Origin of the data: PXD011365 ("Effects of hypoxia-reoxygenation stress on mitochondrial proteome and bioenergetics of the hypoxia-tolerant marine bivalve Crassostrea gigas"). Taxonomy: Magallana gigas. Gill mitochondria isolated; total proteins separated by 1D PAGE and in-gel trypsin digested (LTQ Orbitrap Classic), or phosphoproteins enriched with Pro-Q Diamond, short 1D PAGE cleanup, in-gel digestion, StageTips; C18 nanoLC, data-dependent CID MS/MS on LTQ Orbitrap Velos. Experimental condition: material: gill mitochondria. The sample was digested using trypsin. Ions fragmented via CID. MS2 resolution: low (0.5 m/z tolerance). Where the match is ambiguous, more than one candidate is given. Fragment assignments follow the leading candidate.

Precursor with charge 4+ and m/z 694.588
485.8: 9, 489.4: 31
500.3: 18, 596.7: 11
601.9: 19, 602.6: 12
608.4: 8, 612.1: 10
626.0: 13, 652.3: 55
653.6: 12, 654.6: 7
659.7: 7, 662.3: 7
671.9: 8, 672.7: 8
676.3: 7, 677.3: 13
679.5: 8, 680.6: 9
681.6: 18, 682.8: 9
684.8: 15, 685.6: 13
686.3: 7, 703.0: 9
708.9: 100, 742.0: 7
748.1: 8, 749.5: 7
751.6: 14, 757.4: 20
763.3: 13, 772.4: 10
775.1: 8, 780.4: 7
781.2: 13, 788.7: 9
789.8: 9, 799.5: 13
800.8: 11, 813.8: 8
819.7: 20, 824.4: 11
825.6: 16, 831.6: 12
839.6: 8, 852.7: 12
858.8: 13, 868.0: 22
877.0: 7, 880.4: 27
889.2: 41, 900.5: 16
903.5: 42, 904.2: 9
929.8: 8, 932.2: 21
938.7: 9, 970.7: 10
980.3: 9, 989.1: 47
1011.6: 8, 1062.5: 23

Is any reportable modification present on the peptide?
No reportable modification.

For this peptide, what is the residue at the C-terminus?
It is lysine (K).

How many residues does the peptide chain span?
Residue count: 24.

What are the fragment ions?
489.4 y4, 652.3 y5, 799.5 y6, 970.7 y8, 781.2 y13^2+, 831.6 y14^2+, 889.2 y15^2+, 938.7 y16^2+, 900.5 b8, 608.4 b11^2+, 824.4 b14^2+, 868.0 b15^2+, 903.5 b16^2+, 932.2 b17^2+, 989.1 b18^2+, 1062.5 b19^2+, 708.9 b19^3+

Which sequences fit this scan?
DSVAREELVDTFRESAGNFYINDK
ID confidence: 0.99
Alternative assignments: n/a

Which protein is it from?
Multifunctional fusion protein (CGI_10003285, K1RGD1), residues 491 to 514; the same sequence is also encoded elsewhere (other genes: 2).

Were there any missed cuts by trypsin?
2, on the C-terminal side of R5 and R13.